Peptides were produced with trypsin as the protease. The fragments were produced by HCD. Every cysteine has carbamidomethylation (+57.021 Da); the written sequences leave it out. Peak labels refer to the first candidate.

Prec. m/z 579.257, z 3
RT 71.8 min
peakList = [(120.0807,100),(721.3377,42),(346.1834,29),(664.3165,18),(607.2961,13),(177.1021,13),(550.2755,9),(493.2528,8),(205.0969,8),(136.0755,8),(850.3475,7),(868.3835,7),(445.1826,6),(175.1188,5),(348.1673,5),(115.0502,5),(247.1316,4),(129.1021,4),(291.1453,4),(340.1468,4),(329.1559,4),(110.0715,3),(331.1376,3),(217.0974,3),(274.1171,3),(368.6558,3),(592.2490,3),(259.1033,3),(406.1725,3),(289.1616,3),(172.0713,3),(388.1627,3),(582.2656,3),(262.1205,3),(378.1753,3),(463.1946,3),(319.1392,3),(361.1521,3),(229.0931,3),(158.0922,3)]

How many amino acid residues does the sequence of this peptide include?
Residue count: 21.

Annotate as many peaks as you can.
175.1188: y1+, 289.1616: y3+, 346.1834: y4+, 493.2528: y5+, 247.1316: y5++, 550.2755: y6+, 607.2961: y7+, 664.3165: y8+, 721.3377: y9+, 205.0969: b2+, 262.1205: b3+, 319.1392: b4+, 406.1725: b5+, 463.1946: b6+, 158.0922: y1-NH3+, 329.1559: y4-NH3+, 388.1627: b5-H2O+, 445.1826: b6-H2O+, 592.2490: b7-H2O+, 850.3475: b11-H2O+, 177.1021: a2+, 291.1453: a4+, 378.1753: a5+, 868.3835: parent++, 115.0502: internal-GG, 172.0713: internal-GGG, 229.0931: internal-GGGG, 259.1033: internal-GGGS, 120.0807: imm F

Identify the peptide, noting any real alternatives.
FGGGSGFSGGGFGGGGFGGGR, confident

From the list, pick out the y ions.
y1, y3, y4, y5, y6, y7, y8 and y9.

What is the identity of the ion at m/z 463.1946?
m/z 463.1946 represents b6+, namely the first 6 residues (FGGGSG), charge 1+.

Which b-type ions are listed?
b2, b3, b4, b5 and b6.

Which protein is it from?
Keratin, type II cytoskeletal 2 epidermal (KRT2, P35908), residues 102 to 122.